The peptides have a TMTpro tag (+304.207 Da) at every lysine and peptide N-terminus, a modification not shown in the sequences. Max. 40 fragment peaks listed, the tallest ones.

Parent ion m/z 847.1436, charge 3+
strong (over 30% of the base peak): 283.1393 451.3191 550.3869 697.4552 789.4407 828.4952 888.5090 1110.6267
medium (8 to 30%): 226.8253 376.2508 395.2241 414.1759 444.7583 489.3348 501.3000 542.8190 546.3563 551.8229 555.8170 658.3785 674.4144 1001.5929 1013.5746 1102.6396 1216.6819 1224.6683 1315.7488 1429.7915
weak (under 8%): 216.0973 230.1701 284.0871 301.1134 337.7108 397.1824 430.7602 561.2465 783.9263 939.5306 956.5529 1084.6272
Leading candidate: ALGQDVLTNVNPGQMFVK (confident, 99%)
Modifications: only the fixed ones | Elemental formula: C101[13C]14H189N25[15N]4O32S | Calculated mass: 2538.4125 Da | Mass error: -1.4 ppm | Explained intensity: 81% | Bond coverage: 17 of 17 | Taxon: Bdellovibrio bacteriovorus | Order not shown by the fragments: none
Ion assignments:
- int TN, 216.0973
- int PGQ, 283.1393
- int GQD, 301.1134
- b1, 376.2508
- int NPGQ, 397.1824
- y1, 451.3191
- b2, 489.3348
- b3, 546.3563
- y2, 550.3869
- y7^2+, 555.8170
- int PGQMF, 561.2465
- b4, 674.4144
- y3, 697.4552
- b5, 789.4407
- y4, 828.4952
- b6, 888.5090
- y5-17, 939.5306
- y5, 956.5529
- b7, 1001.5929
- y6, 1013.5746
- b8-18, 1084.6272
- b8, 1102.6396
- y7, 1110.6267
- b9, 1216.6819
- y8, 1224.6683
- b10, 1315.7488
- b11, 1429.7915

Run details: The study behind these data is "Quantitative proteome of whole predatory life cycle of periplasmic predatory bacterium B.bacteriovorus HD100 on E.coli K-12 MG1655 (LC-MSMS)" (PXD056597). Organism of origin: Bdellovibrio bacteriovorus HD100. Recorded for this sample: strain: HD100 and K-12 MG1655; material: cell pellet; genotype: wild type; medium: Ca/HEPES buffer. Enzyme: trypsin. Instrument for these spectra: Orbitrap Fusion Lumos.